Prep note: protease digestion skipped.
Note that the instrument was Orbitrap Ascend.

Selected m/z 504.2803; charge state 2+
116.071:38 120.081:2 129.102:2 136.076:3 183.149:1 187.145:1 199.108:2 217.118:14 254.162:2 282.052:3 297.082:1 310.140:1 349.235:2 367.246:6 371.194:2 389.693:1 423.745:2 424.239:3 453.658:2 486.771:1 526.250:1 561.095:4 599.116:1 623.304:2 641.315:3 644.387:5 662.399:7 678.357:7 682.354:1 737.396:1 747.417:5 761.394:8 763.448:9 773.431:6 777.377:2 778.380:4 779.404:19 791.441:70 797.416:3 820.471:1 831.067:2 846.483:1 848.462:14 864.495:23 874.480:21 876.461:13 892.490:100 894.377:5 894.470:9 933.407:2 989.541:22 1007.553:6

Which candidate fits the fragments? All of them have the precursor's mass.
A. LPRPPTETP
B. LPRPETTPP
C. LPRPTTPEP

A; LPRPPTETP. Matches among the b and y ions: 9 for A, 6 for B and 7 for C.

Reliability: almost certain
Peak identities: 116.07 (y1); 183.15 (a2); 199.11 (y2-H2O); 217.12 (y2); 254.16 (int. PR); 349.24 (b3-H2O); 367.25 (b3); 526.25 (y5-H2O); 623.30 (y6-H2O); 641.32 (y6); 644.39 (b6-H2O); 662.40 (b6); 678.36 (int. PRPPTE); 763.45 (a7); 773.43 (b7-H2O); 779.40 (y7-H2O); 791.44 (b7); 797.42 (y7); 864.50 (a8); 874.48 (b8-H2O); 876.46 (y8-H2O); 892.49 (b8); 894.47 (y8); 1007.55 (precursor)